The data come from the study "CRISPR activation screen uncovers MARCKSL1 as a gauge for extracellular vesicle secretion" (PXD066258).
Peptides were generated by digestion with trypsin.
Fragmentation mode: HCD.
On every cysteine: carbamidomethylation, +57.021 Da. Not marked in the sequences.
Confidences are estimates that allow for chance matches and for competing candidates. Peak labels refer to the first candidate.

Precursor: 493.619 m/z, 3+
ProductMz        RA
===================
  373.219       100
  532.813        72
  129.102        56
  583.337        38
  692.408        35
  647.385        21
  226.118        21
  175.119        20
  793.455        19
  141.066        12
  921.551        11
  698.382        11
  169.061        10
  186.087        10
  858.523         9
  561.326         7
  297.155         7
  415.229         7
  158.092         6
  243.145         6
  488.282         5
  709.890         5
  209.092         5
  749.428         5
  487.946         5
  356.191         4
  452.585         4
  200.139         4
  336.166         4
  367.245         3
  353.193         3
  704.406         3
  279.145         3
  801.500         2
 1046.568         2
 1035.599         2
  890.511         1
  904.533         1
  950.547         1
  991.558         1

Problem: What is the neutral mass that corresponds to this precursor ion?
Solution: It is 1477.835 Da, since (m/z − 1.00728) × 3 gives that value.

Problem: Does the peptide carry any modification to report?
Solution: No, nothing to report.

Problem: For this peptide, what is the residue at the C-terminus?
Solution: Arginine, R.

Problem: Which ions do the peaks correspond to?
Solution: 175.119 -> y1 +R; 373.219 -> y3 +PT; 698.382 -> y6 +PLD; 532.813 -> y9^2 +PLR; 583.337 -> y10^2 +T; 647.385 -> y11^2 +K; 704.406 -> y12^2 +N; 186.087 -> b2 +AN; 415.229 -> b4 +KT; 356.191 -> y3-NH3; 950.547 -> y8-NH3; 169.061 -> b2-NH3; 297.155 -> b3-NH3; 158.092 -> a2; 487.946 -> prec-NH3^3; 243.145 -> int. NK; 367.245 -> int. PLR; 692.408 -> int. PLRPLD; 488.282 -> prec-NH3^3 M+1

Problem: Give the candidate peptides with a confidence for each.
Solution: ANKTPLRPLDPTR [99%]

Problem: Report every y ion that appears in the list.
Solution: y1, y3, y6, y9, y10, y11 and y12.